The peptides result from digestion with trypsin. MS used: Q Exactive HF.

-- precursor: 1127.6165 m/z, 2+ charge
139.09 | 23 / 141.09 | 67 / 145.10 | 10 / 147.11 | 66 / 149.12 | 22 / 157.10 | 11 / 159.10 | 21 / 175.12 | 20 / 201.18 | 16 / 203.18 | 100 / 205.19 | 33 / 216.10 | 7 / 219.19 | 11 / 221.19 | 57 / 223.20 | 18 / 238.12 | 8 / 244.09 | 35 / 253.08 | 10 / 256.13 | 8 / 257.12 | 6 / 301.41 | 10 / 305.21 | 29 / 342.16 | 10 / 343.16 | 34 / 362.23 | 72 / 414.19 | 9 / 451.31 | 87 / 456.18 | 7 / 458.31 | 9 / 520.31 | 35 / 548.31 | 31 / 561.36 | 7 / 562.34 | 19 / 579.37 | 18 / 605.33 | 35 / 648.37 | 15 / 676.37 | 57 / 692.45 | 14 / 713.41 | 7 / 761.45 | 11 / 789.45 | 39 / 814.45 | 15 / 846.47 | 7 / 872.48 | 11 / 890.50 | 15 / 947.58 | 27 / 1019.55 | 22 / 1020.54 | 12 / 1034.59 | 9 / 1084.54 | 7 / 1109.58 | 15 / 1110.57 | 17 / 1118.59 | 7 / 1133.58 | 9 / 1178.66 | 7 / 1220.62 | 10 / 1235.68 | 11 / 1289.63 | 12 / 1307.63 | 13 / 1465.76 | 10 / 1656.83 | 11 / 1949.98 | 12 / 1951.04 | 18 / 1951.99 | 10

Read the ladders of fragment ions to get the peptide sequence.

Precursor (2+) at m/z 1127.6165: neutral mass 2253.218 Da.

The y ladder begins at 19.018 (water plus a proton) and is read from the C-terminus:
y1 451.31: +432.29 = K(+304.21)
y2 579.37: +128.06 = Q
y3 692.45: +113.08 = L/I
y ion 947.58: +255.13 = an unresolved gap
y ion 1034.59: +87.01 = S
y ion 1178.66: +144.07 = perhaps G + S (order unknown)
y ion 1235.68: +57.02 = G
y ion 1465.76: +230.08 = perhaps E + T (order unknown)
Final y -> MH+: 788.47 = an unresolved gap

The b-ion series, read from the N-terminus, with a start of 1.007 (one proton):
b1 362.23: +361.22 = G with the terminal +304.21
b2 548.31: +186.08 = W
b3 605.33: +57.02 = G
b4 676.37: +71.04 = A
b5 789.45: +113.08 = L/I
b6 890.50: +101.05 = T
b7 1019.55: +129.05 = E
b ion 1133.58: +114.03 = a gap consistent with N, or G + G
b ion 1220.62: +87.04 = S
b ion 1307.63: +87.01 = S

b 1133.58 plus y 1178.66 differs from the neutral mass plus two protons by 57.01 = G

What the steps support is [iTRAQ8plex]-GWGALTEGGSS<gap 255.13>LQK[iTRAQ8plex]; they leave the rest open. L is written for L/I.

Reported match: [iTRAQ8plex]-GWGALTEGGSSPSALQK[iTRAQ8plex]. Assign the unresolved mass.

255.13 Da is PSA, whose residues add up to 255.122.
Total: 2253.221 Da calculated, 2253.218 Da from the precursor.

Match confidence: firm
Peak labels: 238.12 is int(PSA-18) | 244.09 is int(EGG) | 256.13 is int(PSA) | 343.16 is int(SPSA) | 362.23 is b1 | 451.31 is y1 | 520.31 is a2 | 548.31 is b2 | 561.36 is y2-18 | 562.34 is y2-17 | 579.37 is y2 | 605.33 is b3 | 676.37 is b4 | 692.45 is y3 | 761.45 is a5 | 789.45 is b5 | 872.48 is b6-18 | 890.50 is b6 | 947.58 is y6 | 1019.55 is b7 | 1034.59 is y7 | 1118.59 is prec-18^2 | 1133.58 is b9 | 1178.66 is y9 | 1220.62 is b10 | 1235.68 is y10 | 1289.63 is b11-18 | 1307.63 is b11 | 1465.76 is y12